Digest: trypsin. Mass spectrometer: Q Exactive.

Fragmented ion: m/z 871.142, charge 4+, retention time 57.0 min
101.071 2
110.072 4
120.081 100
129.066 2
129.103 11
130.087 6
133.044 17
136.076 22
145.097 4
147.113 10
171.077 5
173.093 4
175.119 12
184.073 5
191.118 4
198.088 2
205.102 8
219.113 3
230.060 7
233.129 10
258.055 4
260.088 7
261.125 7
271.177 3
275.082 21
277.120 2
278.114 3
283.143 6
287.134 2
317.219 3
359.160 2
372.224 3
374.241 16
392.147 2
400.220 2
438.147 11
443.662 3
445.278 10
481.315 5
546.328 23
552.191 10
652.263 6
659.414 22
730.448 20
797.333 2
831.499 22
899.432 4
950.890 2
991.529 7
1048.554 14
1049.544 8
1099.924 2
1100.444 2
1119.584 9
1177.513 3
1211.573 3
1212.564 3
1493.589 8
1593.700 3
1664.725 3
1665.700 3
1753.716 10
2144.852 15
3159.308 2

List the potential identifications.
C(+57.02)NYNPEKDKDNDPYFEDAFAGC(+57.02)TALTAGGIK
Certainty: 0.99

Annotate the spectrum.
101.071 int(AG-CO), 120.081 imm. F, 129.066 int(AG), 129.103 y1-H2O, 130.087 y1-NH3, 133.044 a1, 136.076 imm. Y, 145.097 int(TA-CO), 147.113 y1, 173.093 int(TA), 191.118 int(AF-CO), 219.113 int(AF), 233.129 int(PY-CO), 258.055 b2-NH3, 261.125 int(PY), 275.082 b2, 277.120 int(FE), 278.114 int(NY), 287.134 int(TAGG), 317.219 y3, 359.160 int(DKD), 372.224 int(KDK), 374.241 y4, 392.147 int(FED), 438.147 b3, 445.278 y5, 546.328 y6, 552.191 b4, 652.263 int(PYFED), 659.414 y7, 730.448 y8, 831.499 y9, 950.890 b15(2+), 991.529 y10, 1048.554 y11, 1099.924 b18-NH3(2+), 1119.584 y12, 1493.589 b12, 1753.716 b14, 2144.852 b17

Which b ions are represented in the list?
b2, b3, b4, b12, b14, b15 and b17.

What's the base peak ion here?
The ion imm. F gives the peak at m/z 120.081; it corresponds to the immonium ion of phenylalanine.